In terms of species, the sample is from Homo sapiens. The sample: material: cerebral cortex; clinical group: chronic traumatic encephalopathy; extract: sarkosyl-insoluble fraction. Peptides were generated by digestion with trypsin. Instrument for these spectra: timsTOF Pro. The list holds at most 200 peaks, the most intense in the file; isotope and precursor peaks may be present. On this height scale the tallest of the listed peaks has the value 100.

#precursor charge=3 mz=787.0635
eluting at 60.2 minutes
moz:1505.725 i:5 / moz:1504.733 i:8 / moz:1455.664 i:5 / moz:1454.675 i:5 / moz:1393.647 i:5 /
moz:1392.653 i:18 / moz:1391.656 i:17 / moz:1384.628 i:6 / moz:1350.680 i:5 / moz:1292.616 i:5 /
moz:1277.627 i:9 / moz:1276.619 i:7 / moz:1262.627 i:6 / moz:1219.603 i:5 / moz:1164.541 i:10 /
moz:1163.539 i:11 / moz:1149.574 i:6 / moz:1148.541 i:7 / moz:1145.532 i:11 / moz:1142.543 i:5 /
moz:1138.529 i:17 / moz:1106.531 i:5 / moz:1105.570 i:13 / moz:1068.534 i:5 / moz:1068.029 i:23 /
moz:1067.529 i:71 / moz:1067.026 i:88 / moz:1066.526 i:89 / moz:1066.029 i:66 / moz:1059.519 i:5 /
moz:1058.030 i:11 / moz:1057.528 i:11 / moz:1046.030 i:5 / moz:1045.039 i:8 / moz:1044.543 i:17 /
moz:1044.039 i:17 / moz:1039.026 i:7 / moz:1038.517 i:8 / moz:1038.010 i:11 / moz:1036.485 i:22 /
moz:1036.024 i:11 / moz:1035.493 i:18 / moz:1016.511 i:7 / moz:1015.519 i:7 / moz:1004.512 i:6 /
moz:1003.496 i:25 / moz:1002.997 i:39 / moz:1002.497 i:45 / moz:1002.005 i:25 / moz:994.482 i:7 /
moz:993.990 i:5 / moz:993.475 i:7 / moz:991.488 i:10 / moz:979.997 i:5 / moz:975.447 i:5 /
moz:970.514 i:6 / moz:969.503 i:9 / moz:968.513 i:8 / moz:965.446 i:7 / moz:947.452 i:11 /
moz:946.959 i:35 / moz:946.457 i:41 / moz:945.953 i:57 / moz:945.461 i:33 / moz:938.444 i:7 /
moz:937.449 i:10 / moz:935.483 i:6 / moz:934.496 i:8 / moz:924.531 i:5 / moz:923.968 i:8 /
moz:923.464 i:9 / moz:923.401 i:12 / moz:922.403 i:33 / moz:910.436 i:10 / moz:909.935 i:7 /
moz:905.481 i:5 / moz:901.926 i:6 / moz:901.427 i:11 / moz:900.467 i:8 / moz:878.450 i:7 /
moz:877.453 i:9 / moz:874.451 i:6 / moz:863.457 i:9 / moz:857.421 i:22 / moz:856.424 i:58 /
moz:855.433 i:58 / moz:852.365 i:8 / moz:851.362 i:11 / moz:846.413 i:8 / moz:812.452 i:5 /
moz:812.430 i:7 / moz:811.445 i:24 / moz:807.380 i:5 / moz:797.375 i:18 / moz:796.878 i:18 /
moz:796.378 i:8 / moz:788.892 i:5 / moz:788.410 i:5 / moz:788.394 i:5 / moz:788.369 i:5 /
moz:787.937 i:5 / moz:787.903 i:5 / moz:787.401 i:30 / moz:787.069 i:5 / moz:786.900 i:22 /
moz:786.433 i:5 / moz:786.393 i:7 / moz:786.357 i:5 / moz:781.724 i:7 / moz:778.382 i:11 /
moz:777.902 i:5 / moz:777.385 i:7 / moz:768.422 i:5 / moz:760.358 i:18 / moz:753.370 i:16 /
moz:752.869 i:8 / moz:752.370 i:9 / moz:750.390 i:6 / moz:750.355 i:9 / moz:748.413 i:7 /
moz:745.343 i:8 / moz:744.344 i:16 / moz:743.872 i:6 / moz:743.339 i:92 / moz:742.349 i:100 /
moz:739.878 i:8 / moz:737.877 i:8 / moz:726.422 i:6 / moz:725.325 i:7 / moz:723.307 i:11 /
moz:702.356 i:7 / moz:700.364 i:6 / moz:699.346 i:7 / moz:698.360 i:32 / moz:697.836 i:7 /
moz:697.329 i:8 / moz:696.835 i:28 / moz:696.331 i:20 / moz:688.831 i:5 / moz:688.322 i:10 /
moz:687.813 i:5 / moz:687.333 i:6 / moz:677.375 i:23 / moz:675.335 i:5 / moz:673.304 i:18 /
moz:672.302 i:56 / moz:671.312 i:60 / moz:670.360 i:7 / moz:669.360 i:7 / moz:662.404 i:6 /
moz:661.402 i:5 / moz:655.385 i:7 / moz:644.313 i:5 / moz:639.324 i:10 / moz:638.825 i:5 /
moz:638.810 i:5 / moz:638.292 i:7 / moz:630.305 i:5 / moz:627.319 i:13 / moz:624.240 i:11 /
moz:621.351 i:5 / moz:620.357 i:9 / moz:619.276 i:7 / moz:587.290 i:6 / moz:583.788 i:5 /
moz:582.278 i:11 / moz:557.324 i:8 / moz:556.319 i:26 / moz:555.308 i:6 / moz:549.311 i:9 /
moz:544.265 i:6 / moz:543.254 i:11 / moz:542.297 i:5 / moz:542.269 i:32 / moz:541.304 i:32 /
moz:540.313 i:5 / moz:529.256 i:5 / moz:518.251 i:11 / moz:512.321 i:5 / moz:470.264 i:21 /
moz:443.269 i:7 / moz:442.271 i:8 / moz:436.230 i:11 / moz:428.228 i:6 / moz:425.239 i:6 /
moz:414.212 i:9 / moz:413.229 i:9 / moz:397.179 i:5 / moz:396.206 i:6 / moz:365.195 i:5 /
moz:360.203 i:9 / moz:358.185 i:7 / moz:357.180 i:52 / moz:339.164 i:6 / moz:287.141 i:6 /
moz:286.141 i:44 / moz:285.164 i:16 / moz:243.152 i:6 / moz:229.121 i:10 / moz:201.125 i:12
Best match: no peptide assigned
Measured neutral mass: 2358.169 Da